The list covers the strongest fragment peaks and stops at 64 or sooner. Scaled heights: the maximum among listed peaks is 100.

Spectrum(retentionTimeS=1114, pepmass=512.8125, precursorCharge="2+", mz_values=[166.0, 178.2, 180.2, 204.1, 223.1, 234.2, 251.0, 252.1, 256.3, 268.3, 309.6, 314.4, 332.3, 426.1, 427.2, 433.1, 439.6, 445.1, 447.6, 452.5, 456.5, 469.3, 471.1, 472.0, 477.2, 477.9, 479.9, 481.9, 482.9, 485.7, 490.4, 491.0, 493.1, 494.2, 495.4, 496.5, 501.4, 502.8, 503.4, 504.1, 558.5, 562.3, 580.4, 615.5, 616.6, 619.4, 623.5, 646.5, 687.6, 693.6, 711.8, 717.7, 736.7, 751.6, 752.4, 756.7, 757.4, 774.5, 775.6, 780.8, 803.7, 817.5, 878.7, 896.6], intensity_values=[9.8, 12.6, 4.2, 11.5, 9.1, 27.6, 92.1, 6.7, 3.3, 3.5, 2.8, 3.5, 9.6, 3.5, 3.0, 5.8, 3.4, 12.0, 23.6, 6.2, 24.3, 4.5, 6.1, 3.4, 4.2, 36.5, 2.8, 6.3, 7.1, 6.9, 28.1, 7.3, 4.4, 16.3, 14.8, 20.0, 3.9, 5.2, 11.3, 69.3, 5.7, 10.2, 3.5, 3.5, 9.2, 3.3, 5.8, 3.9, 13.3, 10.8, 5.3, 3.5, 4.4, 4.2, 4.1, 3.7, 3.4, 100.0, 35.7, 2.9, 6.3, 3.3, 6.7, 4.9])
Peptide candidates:
  IHSEILK[Carbamidomethyl]K (strong, 85%)
Modified residues: carbamidomethylation on K7
Molecular formula: C46H81N13O13
Mass error: +2.7 ppm
Residues whose order the peaks leave open: none
Ions assigned:
- 223.1: a2
- 234.2: b4(2+) or b2-17
- 251.0: b2
- 332.3: y2
- 445.1: y3
- 456.5: y7(2+)
- 504.1: p-18(2+)
- 558.5: y4
- 562.3: b5-18
- 580.4: b5
- 687.6: y5
- 693.6: b6
- 757.4: y6-17
- 774.5: y6
- 775.6: y6+i
- 878.7: b7

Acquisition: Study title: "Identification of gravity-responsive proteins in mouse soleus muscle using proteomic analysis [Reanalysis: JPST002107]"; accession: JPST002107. Organism: Mus musculus. Soleus muscle proteins, apparently split into soluble and insoluble fractions, tryptic digestion, LC-MS/MS data-dependent acquisition on LTQ Orbitrap Elite; Mascot search against UniProt, 1% FDR; label-free quantification in Progenesis. The sample: strain: C57BL/6J; material: soleus muscle; treatment: spaceflight. The digest was prepared with trypsin. Acquisition instrument: LTQ Orbitrap Elite. Fragments were measured at unit resolution, so match them within 0.5 m/z.